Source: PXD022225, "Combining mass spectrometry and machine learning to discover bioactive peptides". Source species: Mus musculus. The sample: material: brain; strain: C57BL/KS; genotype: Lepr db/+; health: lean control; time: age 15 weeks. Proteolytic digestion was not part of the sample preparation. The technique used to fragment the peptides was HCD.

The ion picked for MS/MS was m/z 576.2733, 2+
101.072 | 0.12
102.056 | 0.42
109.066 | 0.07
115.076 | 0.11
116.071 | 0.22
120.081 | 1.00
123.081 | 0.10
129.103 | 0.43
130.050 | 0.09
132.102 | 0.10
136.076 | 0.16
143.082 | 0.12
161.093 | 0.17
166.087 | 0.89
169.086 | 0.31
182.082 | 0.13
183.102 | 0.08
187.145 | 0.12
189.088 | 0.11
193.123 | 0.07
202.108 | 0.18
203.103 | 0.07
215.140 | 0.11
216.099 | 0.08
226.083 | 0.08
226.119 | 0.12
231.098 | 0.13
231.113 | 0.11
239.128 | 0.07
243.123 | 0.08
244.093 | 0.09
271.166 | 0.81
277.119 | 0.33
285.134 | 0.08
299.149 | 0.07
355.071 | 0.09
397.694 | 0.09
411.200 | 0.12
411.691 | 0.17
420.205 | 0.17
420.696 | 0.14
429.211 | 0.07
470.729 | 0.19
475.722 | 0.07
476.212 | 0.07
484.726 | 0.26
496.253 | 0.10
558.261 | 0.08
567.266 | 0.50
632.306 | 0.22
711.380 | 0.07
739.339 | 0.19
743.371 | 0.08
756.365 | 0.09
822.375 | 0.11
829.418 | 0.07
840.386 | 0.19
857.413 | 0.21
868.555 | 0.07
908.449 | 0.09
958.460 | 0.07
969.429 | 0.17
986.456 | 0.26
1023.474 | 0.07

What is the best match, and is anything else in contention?
QDLRENTEF
Match confidence: confident, 99%

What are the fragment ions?
101.072	a1
102.056	imm E
120.081	imm F
166.087	y1
203.103	internal TE-CO
216.099	a2
226.083	b2-H2O
231.098	internal TE
244.093	b2
277.119	y2-H2O
420.205	b7-H2O^2
420.696	b7-NH3^2
429.211	b7^2
484.726	b8-H2O^2
496.253	b4-NH3
567.266	prec-H2O^2
739.339	b6-NH3
756.365	b6
829.418	a7
840.386	b7-NH3
857.413	b7
908.449	y7
958.460	a8
969.429	b8-NH3
986.456	b8
1023.474	y8

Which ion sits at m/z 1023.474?
m/z 1023.474 is labelled y8, which refers to the last 8 residues (DLRENTEF), charge 1+.

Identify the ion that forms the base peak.
Peak m/z 120.081 -> imm F: the immonium ion of phenylalanine.

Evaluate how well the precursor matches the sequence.
theoretical_mz=576.2700; error=+5.7 ppm.

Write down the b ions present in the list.
b2, b6, b7 and b8.